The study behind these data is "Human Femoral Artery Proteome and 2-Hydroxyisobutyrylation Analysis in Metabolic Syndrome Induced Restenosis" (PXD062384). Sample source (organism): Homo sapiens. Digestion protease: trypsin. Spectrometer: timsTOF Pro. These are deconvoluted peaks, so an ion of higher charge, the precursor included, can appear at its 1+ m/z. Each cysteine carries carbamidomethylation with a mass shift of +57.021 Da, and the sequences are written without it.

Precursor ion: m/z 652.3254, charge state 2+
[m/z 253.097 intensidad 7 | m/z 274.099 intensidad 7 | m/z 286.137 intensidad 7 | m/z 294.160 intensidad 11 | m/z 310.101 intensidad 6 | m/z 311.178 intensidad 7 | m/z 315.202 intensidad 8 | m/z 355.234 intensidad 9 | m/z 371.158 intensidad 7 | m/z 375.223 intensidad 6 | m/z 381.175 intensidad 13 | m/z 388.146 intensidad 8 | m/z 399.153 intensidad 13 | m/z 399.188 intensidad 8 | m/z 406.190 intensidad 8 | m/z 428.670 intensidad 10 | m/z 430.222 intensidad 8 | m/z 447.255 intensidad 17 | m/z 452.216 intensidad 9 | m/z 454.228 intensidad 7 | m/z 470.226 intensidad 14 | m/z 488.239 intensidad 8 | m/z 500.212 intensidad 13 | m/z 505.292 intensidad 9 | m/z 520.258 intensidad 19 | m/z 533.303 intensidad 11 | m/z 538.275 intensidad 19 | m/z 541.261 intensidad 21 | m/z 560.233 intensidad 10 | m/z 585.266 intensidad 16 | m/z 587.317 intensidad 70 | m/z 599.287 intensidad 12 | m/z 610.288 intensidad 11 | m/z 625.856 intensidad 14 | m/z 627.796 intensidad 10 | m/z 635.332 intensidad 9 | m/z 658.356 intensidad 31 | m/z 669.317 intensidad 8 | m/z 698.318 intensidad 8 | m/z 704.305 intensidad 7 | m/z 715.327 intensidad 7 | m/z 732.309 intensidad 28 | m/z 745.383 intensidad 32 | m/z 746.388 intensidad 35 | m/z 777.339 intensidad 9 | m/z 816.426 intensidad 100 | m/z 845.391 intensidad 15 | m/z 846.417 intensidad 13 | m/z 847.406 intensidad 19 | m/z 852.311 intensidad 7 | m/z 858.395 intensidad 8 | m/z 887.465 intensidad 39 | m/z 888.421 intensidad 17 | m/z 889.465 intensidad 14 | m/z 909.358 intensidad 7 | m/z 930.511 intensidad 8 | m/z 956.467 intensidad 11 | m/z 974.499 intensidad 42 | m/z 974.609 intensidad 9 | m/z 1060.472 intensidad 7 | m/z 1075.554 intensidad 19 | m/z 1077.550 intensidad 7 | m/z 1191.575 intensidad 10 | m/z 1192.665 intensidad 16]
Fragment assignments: 587.317 is y5 | 658.356 is y6 | 745.383 is y7 | 816.426 is y8 | 887.465 is y9 | 974.499 is y10 | 1075.554 is y11 | 538.275 is y11++ | 488.239 is b5 | 399.188 is b4-H2O | 470.226 is b5-H2O | 541.261 is b6-H2O | 371.158 is int. APSD
Potential peptides: {"DLTSAASAPSDLR": 0.99}
PTMs: none | Chemical formula: C53H90N16O22 | Monoisotopic mass: 1302.6416 Da | Precursor error: -4.1 ppm | Bond coverage: 7 of 12 | Source protein: Cartilage intermediate layer protein 2 (CILP2, Q8IUL8) | Protein positions: 614-626 | Protein's organism: Homo sapiens